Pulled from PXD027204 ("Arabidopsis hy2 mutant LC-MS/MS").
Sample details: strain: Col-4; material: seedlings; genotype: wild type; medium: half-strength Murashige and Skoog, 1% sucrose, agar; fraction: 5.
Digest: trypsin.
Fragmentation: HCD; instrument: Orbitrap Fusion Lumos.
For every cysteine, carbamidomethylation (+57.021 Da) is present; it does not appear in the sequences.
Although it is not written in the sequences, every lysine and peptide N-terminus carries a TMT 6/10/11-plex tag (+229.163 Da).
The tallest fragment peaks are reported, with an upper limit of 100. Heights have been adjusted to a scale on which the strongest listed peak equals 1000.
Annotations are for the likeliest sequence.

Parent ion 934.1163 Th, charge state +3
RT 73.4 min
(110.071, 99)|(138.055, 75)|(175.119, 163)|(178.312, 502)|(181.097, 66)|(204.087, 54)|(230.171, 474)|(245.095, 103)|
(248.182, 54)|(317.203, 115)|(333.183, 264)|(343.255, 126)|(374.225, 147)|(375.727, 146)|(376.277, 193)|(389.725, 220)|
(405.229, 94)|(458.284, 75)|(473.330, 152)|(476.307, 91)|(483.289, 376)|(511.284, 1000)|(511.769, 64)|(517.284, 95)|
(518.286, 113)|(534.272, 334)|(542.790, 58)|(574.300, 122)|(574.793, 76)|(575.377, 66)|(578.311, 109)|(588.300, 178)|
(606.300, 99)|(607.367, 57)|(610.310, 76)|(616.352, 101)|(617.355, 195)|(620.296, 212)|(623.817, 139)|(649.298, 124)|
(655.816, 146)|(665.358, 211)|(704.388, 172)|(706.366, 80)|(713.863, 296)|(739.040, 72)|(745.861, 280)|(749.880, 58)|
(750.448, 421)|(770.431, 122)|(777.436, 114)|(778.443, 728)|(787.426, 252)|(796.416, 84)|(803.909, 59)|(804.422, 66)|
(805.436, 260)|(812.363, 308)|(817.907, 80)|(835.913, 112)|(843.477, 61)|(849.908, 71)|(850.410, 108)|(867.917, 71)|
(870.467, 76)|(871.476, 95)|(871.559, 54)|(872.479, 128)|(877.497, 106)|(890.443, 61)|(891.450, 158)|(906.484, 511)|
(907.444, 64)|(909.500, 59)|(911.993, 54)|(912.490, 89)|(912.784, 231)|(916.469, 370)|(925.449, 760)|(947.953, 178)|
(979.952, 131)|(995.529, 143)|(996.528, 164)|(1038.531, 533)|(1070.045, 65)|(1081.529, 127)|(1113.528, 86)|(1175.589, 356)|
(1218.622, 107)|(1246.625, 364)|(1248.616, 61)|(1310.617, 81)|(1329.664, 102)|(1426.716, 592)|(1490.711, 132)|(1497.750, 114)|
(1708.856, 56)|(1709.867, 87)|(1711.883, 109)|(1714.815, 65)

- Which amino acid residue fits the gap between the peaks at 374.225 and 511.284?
  The gap equals 137.059 and corresponds to histidine (H), which has a residue mass of 137.059.

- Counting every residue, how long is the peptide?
  Residue count: 23.

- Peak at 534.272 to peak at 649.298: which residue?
  Here the gap is 115.026, a match for aspartate (D) with its residue mass of 115.027.

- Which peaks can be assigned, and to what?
  imm(H) (110.071), y1+ (175.119), intact tag (230.171), int(PM(ox)) (245.095), b1+ (317.203), b5++ (333.183), b2+ (374.225), b6++ (389.725), y3+ (405.229), a3+ (483.289), b3+ (511.284), b8++ (511.769), y4+ (534.272), y9++ (588.300), b10++ (620.296), y10++ (623.817), y5+ (649.298), b11++ (655.816), b5+ (665.358), y12-CH4SO++ (713.863), y12++ (745.861), a6+ (750.448), b6+ (778.443), y6+ (812.363), y7-H2O+ (907.444), parent-CH4SO+++ (912.784), y7+ (925.449), y8+ (1038.531), y9+ (1175.589), y10+ (1246.625), b11+ (1310.617), y11-CH4SO+ (1329.664), y12-CH4SO+ (1426.716), y12+ (1490.711), y13-CH4SO+ (1497.750), y15-CH4SO+ (1714.815)

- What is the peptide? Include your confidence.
  SGHPGLPM(ox)GCAPM(ox)AHILYDEVMR
Posterior probability: 99%

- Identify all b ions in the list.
  b1, b2, b3, b5, b6, b8, b10 and b11.